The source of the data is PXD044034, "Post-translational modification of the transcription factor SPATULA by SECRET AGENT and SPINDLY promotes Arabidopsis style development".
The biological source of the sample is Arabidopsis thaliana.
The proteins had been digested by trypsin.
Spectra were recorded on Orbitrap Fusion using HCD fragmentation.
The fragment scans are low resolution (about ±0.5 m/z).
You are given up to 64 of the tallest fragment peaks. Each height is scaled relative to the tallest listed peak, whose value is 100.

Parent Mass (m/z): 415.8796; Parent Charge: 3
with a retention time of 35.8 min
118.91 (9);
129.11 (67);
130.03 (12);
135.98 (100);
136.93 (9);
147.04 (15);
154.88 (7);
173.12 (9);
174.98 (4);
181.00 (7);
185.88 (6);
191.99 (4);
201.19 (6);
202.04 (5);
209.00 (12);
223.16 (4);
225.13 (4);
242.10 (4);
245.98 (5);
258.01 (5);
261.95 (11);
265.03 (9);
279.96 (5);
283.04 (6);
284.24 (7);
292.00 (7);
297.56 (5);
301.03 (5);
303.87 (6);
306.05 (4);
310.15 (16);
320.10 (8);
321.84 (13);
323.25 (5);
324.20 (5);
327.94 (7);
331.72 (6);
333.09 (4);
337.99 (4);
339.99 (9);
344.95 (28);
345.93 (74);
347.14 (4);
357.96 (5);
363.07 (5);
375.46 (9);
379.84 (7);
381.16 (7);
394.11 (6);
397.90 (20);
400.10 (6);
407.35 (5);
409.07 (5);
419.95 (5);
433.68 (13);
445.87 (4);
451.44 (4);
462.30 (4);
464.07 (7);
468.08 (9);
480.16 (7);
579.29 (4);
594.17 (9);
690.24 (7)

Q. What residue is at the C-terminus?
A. That is lysine (K).

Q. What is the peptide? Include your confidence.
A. AEAHANLASAYK [99%]

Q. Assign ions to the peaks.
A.
129.11: y1-H2O
135.98: imm(Y)
147.04: y1
173.12: a2
310.15: y2
409.07: b4
433.68: b9^2
468.08: y4
480.16: b5
594.17: b6